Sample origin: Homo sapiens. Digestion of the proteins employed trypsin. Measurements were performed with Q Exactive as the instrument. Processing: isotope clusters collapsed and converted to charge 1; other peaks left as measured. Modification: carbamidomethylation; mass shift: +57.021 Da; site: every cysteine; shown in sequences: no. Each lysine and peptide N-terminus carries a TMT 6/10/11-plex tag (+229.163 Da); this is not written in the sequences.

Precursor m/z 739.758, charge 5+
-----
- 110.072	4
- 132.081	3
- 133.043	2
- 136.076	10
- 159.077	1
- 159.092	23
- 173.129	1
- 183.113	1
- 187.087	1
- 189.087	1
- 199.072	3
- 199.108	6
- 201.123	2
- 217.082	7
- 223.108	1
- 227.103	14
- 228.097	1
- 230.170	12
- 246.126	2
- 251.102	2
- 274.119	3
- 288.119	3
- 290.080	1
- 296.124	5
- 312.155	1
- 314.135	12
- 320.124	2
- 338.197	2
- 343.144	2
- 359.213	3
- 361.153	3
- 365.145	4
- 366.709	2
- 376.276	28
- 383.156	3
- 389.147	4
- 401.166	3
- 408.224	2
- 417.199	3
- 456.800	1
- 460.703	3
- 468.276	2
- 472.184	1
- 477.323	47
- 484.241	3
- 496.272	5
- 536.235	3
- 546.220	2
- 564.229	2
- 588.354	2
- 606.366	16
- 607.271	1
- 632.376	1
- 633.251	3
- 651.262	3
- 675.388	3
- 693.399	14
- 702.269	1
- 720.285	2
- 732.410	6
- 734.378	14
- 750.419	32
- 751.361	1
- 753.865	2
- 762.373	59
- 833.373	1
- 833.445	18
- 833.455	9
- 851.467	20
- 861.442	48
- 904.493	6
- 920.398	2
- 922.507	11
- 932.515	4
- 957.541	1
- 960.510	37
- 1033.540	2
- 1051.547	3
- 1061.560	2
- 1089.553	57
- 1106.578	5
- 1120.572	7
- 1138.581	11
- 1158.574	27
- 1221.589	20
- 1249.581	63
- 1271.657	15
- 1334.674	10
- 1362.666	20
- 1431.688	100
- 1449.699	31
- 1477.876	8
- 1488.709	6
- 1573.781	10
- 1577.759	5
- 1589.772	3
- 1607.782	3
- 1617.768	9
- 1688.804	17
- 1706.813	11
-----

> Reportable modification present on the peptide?
Negative.

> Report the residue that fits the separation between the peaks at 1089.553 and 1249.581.
Observed difference: 160.028. Matching residue: cysteine (C) with carbamidomethylation. Residue mass: 160.031.

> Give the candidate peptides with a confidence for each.
EHEHVVECISWAPESSYSSISEATGSETK, 99%

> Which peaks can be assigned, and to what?
1431.688 (b10-18), 1249.581 (b8), 762.373 (b4), 1089.553 (b7), 861.442 (b5), 477.323 (y2), 960.510 (b6), 750.419 (y5), 1449.699 (b10), 376.276 (y1), 159.092 (Imm-W), 1362.666 (b9), 1221.589 (a8), 851.467 (y6), 833.445 (a5), 1688.804 (b12-18), 606.366 (y3), 734.378 (a4), 693.399 (y4), 227.103 (internal PE), 314.135 (internal PES), 230.170 (cleaved tag), 1138.581 (y9), 1706.813 (b12), 922.507 (y7), 1334.674 (a9), 136.076 (Imm-Y), 833.455 (y6-18), 1617.768 (b11-18), 1120.572 (y9-18), 217.082 (internal ES), 199.108 (internal PE-28), 732.410 (y5-18), 904.493 (y7-18), 296.124 (internal PES-18), 496.272 (b2), 932.515 (a6), 389.147 (internal VEC), 110.072 (Imm-H), 1051.547 (y8), 417.199 (b8^3), 675.388 (y4-18), 274.119 (internal CI), 288.119 (internal SEA), 361.153 (internal CIS), 401.166 (internal PESS), 199.072 (internal ES-18), 359.213 (b1), 651.262 (internal PESSYS), 201.123 (internal IS), 366.709 (y5-18^2), 246.126 (internal CI-28), 564.229 (internal PESSY), 1061.560 (a7), 588.354 (y3-18), 343.144 (internal CIS-18), 468.276 (a2), 1033.540 (y8-18), 338.197 (y4-18^2), 251.102 (internal SY), 133.043 (Imm-C(cam)), 290.080 (internal EC), 223.108 (internal SY-28), 173.129 (internal IS-28), 159.077 (internal TG), 189.087 (internal ES-28), 183.113 (internal IS-18)

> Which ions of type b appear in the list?
b1, b2, b4, b5, b6, b7, b8, b9, b10 and b12.

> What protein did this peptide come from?
Platelet-activating factor acetylhydrolase IB subunit beta (PAFAH1B1, P43034), residues 274 to 302.

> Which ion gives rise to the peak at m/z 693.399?
Peak at m/z 693.399, assigned y4: the last 4 residues (SETK), charge 1+.